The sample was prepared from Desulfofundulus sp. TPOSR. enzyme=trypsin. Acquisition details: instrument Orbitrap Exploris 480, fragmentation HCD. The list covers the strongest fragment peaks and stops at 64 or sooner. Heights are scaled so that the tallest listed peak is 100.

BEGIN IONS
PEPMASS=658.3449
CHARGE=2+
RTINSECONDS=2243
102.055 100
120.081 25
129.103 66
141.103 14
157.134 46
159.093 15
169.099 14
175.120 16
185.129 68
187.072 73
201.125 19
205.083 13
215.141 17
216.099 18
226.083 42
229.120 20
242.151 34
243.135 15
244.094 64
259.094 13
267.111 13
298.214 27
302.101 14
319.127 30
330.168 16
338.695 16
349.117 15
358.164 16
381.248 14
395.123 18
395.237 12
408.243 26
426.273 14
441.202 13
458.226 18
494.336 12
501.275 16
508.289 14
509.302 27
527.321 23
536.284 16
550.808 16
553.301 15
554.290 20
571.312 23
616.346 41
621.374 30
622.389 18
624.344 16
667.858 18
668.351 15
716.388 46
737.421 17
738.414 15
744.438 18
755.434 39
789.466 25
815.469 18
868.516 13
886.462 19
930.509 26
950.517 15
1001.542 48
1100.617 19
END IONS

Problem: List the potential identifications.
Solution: ALLQTLDLENEG
Assignment confidence: very strong, 99%
Not ruled out: n/a

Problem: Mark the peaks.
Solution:
- y2 +EG, 205.083
- y3 +N, 319.127
- b2 +AL, 185.129
- b3 +L, 298.214
- b4 +Q, 426.273
- b5 +T, 527.321
- b7 +LD, 755.434
- b8 +L, 868.516
- y2-H2O, 187.072
- y3-NH3, 302.101
- b6-H2O, 622.389
- b7-H2O, 737.421
- a2, 157.134
- int TLD, 330.168
- int DLE, 358.164
- int QTLD, 458.226
- immonium E, 102.055
Likely co-fragmented peptide: IKHEIPAVEELEKGPWPSFVADAKQEALR (5+, m/z 658.36): y1 175.120, b4 508.289, y5 616.346, b5 621.374, y6 744.438, b7 789.466, y8 930.509, y9 1001.542, y10 1100.617